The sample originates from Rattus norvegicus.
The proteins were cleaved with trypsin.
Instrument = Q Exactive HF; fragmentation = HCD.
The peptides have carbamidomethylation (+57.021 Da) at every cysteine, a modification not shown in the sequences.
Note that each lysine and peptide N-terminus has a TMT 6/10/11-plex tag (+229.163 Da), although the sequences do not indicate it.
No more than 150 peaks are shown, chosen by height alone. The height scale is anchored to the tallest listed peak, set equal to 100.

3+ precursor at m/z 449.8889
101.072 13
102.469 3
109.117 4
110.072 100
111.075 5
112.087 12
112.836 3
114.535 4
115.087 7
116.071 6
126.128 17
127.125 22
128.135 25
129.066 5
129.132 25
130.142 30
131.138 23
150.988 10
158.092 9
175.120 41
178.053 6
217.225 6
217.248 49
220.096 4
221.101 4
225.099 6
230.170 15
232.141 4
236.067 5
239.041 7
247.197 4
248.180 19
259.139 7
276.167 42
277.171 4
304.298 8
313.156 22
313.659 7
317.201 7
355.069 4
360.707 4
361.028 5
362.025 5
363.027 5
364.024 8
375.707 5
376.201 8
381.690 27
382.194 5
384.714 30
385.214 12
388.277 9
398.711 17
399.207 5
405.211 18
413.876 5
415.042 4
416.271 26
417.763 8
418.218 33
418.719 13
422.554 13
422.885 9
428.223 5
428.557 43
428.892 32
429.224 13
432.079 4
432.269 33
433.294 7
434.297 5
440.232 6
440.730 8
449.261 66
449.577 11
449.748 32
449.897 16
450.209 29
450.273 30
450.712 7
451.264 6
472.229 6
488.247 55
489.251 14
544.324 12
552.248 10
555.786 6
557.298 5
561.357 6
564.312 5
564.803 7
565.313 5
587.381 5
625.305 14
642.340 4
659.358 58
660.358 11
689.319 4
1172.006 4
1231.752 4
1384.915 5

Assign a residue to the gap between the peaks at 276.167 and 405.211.
Gap of 129.044 observed, consistent with residue mass 129.043 for glutamate (E).

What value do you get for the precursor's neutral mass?
Neutral mass: 1346.645 Da; formula: (m/z − 1.00728) × 3.

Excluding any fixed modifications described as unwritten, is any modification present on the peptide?
Yes, the following: oxidation on M6.

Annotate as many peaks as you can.
y1 at 175.120 | y2 at 276.167 | y3 at 405.211 | y4 at 552.248 | b1 at 317.201 | b2 at 416.271 | b3 at 544.324 | b4 at 659.358 | b5++ at 398.711 | b6++ at 472.229 | y1-NH3 at 158.092 | y2-NH3 at 259.139 | y4-CH4SO at 488.247 | y5-CH4SO at 625.305 | a2 at 388.277 | p-CH4SO+++ at 428.557 | imm Q at 101.072 | imm H at 110.072 | imm R-NH3 at 112.087 | tag ion at 230.170 | reporter at 126.128 | reporter at 127.125 | reporter at 128.135 | reporter at 129.132 | reporter at 130.142 | reporter at 131.138 | imm H M+1 at 111.075 | y2 M+1 at 277.171 | p-CH4SO+++ M+1 at 428.892 | p-CH4SO+++ M+2 at 429.224 | y4-CH4SO M+1 at 489.251 | b4 M+1 at 660.358

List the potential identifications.
SVQDHM[+15.9949]ETR (prob. 99%)

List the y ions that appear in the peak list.
y1, y2, y3 and y4.